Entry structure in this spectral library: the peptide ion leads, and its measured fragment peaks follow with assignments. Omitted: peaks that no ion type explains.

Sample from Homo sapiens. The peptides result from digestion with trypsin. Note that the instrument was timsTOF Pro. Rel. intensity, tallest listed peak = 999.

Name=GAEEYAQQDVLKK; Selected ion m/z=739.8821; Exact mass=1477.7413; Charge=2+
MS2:
258.110 (rel. 104) b3
259.093 (rel. 113) internal-EE
275.211 (rel. 111) y2
387.153 (rel. 354) b4
388.294 (rel. 168) y3
443.190 (rel. 77) internal-AQQD
487.363 (rel. 91) y4
522.220 (rel. 112) a5
546.808 (rel. 105) y9^2+
550.213 (rel. 179) b5
602.321 (rel. 83) y10-H2O^2+
602.388 (rel. 308) y5
611.327 (rel. 119) y10^2+
621.258 (rel. 203) b6
666.840 (rel. 167) y11-H2O^2+
675.850 (rel. 227) y11^2+
711.365 (rel. 73) y12^2+
713.426 (rel. 110) y6-NH3
730.445 (rel. 325) y6
730.873 (rel. 75) prec-H2O^2+
731.376 (rel. 146) prec-NH3^2+
841.480 (rel. 192) y7-NH3
858.505 (rel. 481) y7
912.519 (rel. 116) y8-NH3
929.541 (rel. 999) y8
1092.605 (rel. 452) y9
1221.652 (rel. 181) y10
1222.652 (rel. 211) y10 isotope
Confidence in the match: very strong, 99%

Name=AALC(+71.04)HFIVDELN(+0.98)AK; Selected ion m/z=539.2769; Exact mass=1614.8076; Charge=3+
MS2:
333.181 (rel. 249) y3
593.807 (rel. 407) y10^2+
690.333 (rel. 781) y6
714.341 (rel. 568) b6
737.364 (rel. 341) y12^2+
789.397 (rel. 999) y7
902.477 (rel. 277) y8
1049.545 (rel. 436) y9
Confidence in the match: strong, 95%

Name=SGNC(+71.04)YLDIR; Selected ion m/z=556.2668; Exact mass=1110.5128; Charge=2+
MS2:
259.105 (rel. 115) b3
288.204 (rel. 708) y2
403.233 (rel. 385) y3
433.154 (rel. 106) b4
499.286 (rel. 86) y4-NH3
516.315 (rel. 800) y4
679.377 (rel. 999) y5
853.424 (rel. 768) y6
950.432 (rel. 60) y7-NH3
967.468 (rel. 169) y7
1007.466 (rel. 147) y8-NH3
1024.479 (rel. 86) y8
Confidence in the match: very strong, 99%

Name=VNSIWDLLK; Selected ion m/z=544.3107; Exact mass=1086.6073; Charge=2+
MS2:
214.121 (rel. 131) b2
283.143 (rel. 126) b3-H2O
301.152 (rel. 127) b3
373.286 (rel. 188) y3
415.198 (rel. 285) internal-IWD
488.312 (rel. 309) y4
502.231 (rel. 236) internal-SIWD
674.388 (rel. 999) y5
787.470 (rel. 356) y6
874.506 (rel. 874) y7
988.545 (rel. 444) y8
Confidence in the match: very strong, 99%